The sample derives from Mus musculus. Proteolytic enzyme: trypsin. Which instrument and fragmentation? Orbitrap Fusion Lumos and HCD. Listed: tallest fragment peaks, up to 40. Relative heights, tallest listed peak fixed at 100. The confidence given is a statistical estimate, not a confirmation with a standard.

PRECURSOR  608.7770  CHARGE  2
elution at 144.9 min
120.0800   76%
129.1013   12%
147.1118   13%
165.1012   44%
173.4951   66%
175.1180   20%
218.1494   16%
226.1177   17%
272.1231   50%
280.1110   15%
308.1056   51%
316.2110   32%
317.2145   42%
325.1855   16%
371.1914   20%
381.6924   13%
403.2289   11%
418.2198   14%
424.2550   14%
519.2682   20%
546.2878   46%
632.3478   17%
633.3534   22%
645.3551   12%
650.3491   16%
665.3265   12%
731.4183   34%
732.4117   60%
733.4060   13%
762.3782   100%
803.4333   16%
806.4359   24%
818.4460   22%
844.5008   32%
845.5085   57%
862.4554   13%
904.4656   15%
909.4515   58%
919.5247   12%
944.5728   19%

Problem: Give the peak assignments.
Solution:
* 175.1180 = y1
* 403.2289 = y3
* 665.3265 = y5
* 762.3782 = y6
* 381.6924 = y6 2+
* 909.4515 = y7
* 308.1056 = b2
* 280.1110 = a2
* 120.0800 = imm F

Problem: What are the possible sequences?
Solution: FC(cam)FPFDVER
Estimated confidence: 0.99

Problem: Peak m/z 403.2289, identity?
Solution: Peak at m/z 403.2289, assigned y3: the last 3 residues (VER), charge 1+.

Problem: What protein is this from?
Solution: DENN domain-containing protein 1B (Dennd1b, Q3U1T9), residues 51 to 59.

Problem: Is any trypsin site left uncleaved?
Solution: Zero.